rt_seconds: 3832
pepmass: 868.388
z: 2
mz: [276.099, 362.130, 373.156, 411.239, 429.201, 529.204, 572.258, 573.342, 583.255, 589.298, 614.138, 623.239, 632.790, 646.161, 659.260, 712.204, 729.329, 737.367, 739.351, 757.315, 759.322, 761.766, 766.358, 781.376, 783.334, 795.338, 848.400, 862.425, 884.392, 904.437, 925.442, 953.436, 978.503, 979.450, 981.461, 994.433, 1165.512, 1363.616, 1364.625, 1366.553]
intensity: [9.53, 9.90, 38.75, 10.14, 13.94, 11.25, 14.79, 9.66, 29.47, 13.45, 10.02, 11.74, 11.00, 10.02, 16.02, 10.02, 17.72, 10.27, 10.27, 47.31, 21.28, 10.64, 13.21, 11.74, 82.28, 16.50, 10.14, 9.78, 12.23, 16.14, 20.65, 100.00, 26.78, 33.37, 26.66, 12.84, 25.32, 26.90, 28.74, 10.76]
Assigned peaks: 276.099 (y2); 373.156 (y3); 783.334 (y7); 979.450 (y9); 757.315 (b7); 953.436 (b9); 1165.512 (b11); 1363.616 (b13); 925.442 (a9); 583.255 (internal-PC[Carbamidomethyl]EPV); 1364.625 (b13 13C)
Best candidate: GVVDPC[Carbamidomethyl]EPVPDPTPC[Carbamidomethyl]P (good, 90%)
Modified residues: carbamidomethylation on C6 and carbamidomethylation on C15 | Elemental formula: C74H114N18O26S2 | Calculated monoisotopic mass: 1734.7593 Da | Backbone bonds with an ion: 5 of 15 | From protein: Natterin-3-like (LOC116054306, A0A8C9Z4G4) | Location: 367-382

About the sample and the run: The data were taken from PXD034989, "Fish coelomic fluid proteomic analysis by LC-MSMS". Digestion protease: trypsin. MS/MS acquired on timsTOF Pro.